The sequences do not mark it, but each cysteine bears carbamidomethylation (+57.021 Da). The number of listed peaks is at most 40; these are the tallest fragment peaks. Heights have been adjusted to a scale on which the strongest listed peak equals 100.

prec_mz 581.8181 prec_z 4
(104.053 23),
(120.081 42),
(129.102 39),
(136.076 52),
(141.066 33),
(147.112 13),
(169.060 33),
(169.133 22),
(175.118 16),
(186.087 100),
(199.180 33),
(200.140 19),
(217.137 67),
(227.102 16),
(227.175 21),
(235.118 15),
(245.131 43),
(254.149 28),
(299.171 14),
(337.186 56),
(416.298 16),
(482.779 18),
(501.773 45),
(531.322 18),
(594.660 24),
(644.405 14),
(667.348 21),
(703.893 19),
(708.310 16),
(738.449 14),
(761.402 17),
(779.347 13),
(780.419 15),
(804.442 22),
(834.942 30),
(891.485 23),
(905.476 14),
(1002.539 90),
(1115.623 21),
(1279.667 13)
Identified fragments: y1 +R = 175.118, y3 +KL = 416.298, y4 +D = 531.322, y5 +L = 644.405, y6 +C = 804.442, y8 +PT = 1002.539, y8^2+ = 501.773, y9 +L = 1115.623, y11^2+ +KY = 703.893, y12^2+ +D = 761.402, y13^2+ +F = 834.942, y14^2+ +L = 891.485, y14^3+ = 594.660, b2 +AN = 186.087, b3 +L = 299.171, y3-17^2+ = 200.140, b2-17 = 169.060, internal IL-28 = 199.180, internal LM-28 = 217.137, internal IL = 227.175, internal LM = 245.131, imm(M) = 104.053, imm(F) = 120.081, imm(Y) = 136.076
Best hit: ANLMILFDKYLPTCLDKLR
Certainty: 0.99
Chemical formula: C106H174N26O28S2 | Mass error: +0.0 ppm | Explained intensity: 70% | Bond coverage: 13 of 18 | Source protein: Dynein axonemal heavy chain 17 (DNAH17, Q9UFH2) | Organism: Homo sapiens | Precursor neutral mass: 2323.243 Da

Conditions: The biological material was derived from Homo sapiens. The sample: material: ejaculated spermatozoa. Proteolysis: trypsin. Fragmented by HCD.